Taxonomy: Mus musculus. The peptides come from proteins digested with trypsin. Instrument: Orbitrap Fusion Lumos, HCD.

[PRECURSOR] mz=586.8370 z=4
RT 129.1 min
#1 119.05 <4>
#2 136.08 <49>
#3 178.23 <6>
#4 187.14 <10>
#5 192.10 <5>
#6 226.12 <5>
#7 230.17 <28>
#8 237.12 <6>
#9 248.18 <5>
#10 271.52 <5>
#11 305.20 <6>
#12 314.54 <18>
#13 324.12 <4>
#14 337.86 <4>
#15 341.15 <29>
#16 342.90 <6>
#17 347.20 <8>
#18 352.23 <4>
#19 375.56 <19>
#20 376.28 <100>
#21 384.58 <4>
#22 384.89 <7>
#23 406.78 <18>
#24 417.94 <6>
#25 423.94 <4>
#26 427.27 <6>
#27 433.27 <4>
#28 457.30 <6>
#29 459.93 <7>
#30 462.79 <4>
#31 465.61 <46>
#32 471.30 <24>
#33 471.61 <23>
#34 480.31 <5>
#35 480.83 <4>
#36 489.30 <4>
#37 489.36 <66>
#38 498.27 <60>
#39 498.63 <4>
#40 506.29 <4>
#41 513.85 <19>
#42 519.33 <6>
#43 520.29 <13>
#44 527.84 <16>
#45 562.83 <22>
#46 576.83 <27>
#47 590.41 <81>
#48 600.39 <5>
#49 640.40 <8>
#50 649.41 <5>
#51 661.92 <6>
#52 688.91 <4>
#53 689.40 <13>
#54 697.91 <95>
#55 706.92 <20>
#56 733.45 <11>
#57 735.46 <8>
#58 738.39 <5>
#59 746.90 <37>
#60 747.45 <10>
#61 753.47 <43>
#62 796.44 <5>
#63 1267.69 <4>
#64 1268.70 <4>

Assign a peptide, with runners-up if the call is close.
(tmt)-RK(tmt)S(ph)ELPQDVYTIK(tmt) - very strong

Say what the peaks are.
mz,ion
376.28,y1
489.36,y2
590.41,y3
753.47,y4
520.29,b4++
347.20,b4+++
576.83,b5++
384.89,b5+++
459.93,b7+++
746.90,b8++
498.27,b8+++
796.44,b9++
735.46,y4-H2O
406.78,b3-H3PO4++
471.30,b4-H3PO4++
527.84,b5-H3PO4++
640.40,b7-H3PO4++
697.91,b8-H3PO4++
738.39,b8-NH3++
747.45,b9-H3PO4++
226.12,internal PQ
341.15,internal PQD
136.08,immonium Y
230.17,tag ion

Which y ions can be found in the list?
y1, y2, y3 and y4.

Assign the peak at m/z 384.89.
m/z 384.89 = b5+++; the first 5 residues (RKSEL), charge 3+.

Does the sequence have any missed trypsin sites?
2 skipped, after R1 and K2.

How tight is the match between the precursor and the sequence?
Against the calculated m/z of 586.8366, the error is +0.7 ppm.